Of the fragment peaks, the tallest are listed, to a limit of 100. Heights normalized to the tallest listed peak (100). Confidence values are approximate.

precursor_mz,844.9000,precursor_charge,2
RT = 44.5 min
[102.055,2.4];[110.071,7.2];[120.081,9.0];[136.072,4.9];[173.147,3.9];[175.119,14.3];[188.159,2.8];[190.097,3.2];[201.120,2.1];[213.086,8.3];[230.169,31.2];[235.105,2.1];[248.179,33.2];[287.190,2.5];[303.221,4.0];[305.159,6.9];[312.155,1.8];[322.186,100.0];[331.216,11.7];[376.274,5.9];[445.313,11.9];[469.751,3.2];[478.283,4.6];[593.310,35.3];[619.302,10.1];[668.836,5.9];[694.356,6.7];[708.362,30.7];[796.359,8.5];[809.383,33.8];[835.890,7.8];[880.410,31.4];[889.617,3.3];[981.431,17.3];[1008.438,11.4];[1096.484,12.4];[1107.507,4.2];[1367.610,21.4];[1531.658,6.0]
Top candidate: [TMT6plex]-TFDTN[Deamidated]GDGTIDFR (very strong)
Precursor error: -2.2 ppm
Matched intensity: 72%
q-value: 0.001
Protein's organism: Homo sapiens
Neutral mass: 1687.785 Da
Order not shown by the fragments: G6-D7, G8-D11
Ions assigned: 120.081 is immonium F; 175.119 is y1; 230.169 is tag ion; 303.221 is a1; 305.159 is y2-NH3; 322.186 is y2; 331.216 is b1; 478.283 is b2; 593.310 is b3; 694.356 is b4; 708.362 is y6; 809.383 is b5; 835.890 is prec-H2O++; 880.410 is y8; 981.431 is b7; 1096.484 is y10; 1367.610 is b11

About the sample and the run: In terms of species, the sample is from Homo sapiens. Proteins were digested with trypsin. Instrument for these spectra: Q Exactive.